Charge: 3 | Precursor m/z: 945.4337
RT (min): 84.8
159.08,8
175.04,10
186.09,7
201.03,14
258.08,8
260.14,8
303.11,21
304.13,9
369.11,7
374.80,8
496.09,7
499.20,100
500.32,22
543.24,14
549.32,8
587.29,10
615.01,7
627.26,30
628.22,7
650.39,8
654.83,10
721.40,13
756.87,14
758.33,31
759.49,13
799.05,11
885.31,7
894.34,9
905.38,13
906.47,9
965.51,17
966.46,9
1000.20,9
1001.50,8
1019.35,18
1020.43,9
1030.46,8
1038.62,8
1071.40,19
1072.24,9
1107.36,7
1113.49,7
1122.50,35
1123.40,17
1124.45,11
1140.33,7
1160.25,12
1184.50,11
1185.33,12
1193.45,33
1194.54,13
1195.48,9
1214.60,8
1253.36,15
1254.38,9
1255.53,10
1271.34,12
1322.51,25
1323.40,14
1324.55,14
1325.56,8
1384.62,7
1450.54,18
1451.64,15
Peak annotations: 175.04 -> y1; 303.11 -> y3; 499.20 -> y5; 627.26 -> y6; 758.33 -> y7; 905.38 -> y8; 1019.35 -> y9; 1122.50 -> y10; 1193.45 -> y11; 1322.51 -> y12; 1450.54 -> y14; 186.09 -> b3; 885.31 -> b10; 1000.20 -> b11; 1071.40 -> b12; 1184.50 -> b13; 1271.34 -> b14; 1384.62 -> b15; 721.40 -> b16++; 756.87 -> b17++; 965.51 -> b21++; 1001.50 -> y9-H2O; 500.32 -> y5 isotope; 628.22 -> y6 isotope; 759.49 -> y7 isotope; 906.47 -> y8 isotope; 1020.43 -> y9 isotope; 1072.24 -> b12 isotope; 1123.40 -> y10 isotope; 1194.54 -> y11 isotope; 1323.40 -> y12 isotope; 1451.64 -> y14 isotope
Candidates:
- AGGAESGPEEDALSLGAEACNFMQPVGAR (prob. 99%)
PTMs: none; Formula: C117H184N34O44S2; Monoisotopic mass: 2833.2647 Da; Error: +5.1 ppm; Matched intensity: 66%; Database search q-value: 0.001; Organism: Homo sapiens; Neutral mass: 2833.279 Da

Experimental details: The origin of the sample is Homo sapiens. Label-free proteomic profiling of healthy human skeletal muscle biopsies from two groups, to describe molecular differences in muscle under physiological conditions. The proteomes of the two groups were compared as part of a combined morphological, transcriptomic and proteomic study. Recorded for this sample: material: skeletal muscle biopsy; clinical group: healthy (no neuromuscular disorder); extract: whole tissue protein lysate, tryptic digest. Proteins were subjected to digestion with trypsin. Instrument used: Orbitrap Fusion Lumos. Fragmentation used: HCD. Expect fragment mass errors of up to 0.5 m/z.